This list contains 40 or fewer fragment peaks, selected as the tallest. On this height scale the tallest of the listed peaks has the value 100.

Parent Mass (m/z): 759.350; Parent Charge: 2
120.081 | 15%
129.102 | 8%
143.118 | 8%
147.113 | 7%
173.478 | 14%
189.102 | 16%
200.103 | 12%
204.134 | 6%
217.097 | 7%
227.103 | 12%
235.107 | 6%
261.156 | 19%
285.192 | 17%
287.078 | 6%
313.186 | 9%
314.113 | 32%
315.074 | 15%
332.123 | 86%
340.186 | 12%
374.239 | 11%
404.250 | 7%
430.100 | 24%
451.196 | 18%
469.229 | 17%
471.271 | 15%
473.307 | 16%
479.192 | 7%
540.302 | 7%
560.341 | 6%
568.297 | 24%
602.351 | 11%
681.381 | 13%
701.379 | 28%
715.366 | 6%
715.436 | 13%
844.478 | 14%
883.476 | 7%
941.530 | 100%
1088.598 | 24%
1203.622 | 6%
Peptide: S[Phospho]FDFPEIEVINK
Assignment confidence: 99%
Alternatives: n/a
Modified residues: phosphorylation on S1; Monoisotopic mass: 1516.6851 Da; Share of listed intensity explained: 71%; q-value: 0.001; From protein: Cof-type HAD-IIB family hydrolase (K1I37_10830, T0CY34); Position in protein: 127-138; Neutral mass: 1516.685 Da; Residues the ladder does not order: S1-F2
Fragment assignments: 120.081 -> imm F, 129.102 -> y1-H2O, 147.113 -> y1, 217.097 -> b2-H3PO4, 227.103 -> int. PE, 261.156 -> y2, 287.078 -> a2, 315.074 -> b2, 332.123 -> b3-H3PO4, 340.186 -> int. PEI, 374.239 -> y3, 430.100 -> b3, 469.229 -> int. PEIE, 471.271 -> y8²⁺, 473.307 -> y4, 479.192 -> b4-H3PO4, 568.297 -> int. PEIEV, 602.351 -> y5, 681.381 -> int. PEIEVI, 715.436 -> y6, 844.478 -> y7, 941.530 -> y8, 1088.598 -> y9, 1203.622 -> y10

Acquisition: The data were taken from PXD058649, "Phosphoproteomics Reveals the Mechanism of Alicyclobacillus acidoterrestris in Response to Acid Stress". The sample is from Alicyclobacillus acidoterrestris. The study asks how the juice-spoilage bacterium Alicyclobacillus acidoterrestris responds to acid stress at the level of protein phosphorylation. Log-phase cells were moved into medium at pH 2.0, 2.5, 3.0 or 4.0 (control) for 20 or 60 minutes and analysed by quantitative phosphoproteomics. Conditions of this sample: material: cells; medium: AAM medium. Enzyme used for proteolysis: trypsin. Recorded with HCD fragmentation (instrument: Q Exactive HF).